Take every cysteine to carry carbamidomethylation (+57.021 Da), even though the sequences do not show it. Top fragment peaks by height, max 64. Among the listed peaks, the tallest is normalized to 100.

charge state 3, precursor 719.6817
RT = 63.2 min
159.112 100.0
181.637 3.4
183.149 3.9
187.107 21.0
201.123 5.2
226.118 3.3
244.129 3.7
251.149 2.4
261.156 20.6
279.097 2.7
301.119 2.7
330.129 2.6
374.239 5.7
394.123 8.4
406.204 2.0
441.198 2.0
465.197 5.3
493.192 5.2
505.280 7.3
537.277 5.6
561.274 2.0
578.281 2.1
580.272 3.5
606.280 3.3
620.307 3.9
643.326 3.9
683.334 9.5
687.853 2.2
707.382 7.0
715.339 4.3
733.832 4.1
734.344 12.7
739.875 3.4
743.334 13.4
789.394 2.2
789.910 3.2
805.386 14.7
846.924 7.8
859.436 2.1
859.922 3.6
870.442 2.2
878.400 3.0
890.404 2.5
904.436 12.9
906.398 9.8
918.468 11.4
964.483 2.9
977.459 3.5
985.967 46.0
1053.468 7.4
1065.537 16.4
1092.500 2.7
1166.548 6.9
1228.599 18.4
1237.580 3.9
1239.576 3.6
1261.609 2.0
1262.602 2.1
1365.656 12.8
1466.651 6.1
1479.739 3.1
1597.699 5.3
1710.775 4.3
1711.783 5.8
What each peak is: 159.112 (a2), 985.967 (y16++), 187.107 (b2), 261.156 (y2), 1228.599 (y10), 1065.537 (y9), 805.386 (y7), 904.436 (y15++), 1365.656 (y11), 734.344 (y6), 918.468 (y8), 683.334 (y11++), 394.123 (int(YDD)), 846.924 (y14++), 505.280 (y4), 374.239 (y3), 465.197 (b4), 493.192 (int(VYDD)), 620.307 (y5), 244.129 (y2-NH3), 1239.576 (b10), 977.459 (y16-NH3++), 739.875 (y12++), 279.097 (int(YD)), 1092.500 (b9), 330.129 (int(DDV)), 251.149 (int(LH))
Candidate sequences:
  SVYDDVLHYFLANDMINK 0.99
PTMs: none; Chemical formula: C98H145N23O30S; Calculated monoisotopic mass: 2156.0248 Da; Explained intensity: 71%; Source protein: Vacuolar protein sorting-associated protein 41 (VPS41, P38959); Order not fixed by the main ion series: S1-V2, D5-V6, N17-K18

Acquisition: Sample from Saccharomyces cerevisiae. Experimental condition: strain: BY4741; material: isolated vacuoles; genotype: vps35 deletion; time: stationary phase. Proteins were proteolysed with trypsin. Tandem mass spectra were obtained on Orbitrap Eclipse by means of HCD fragmentation.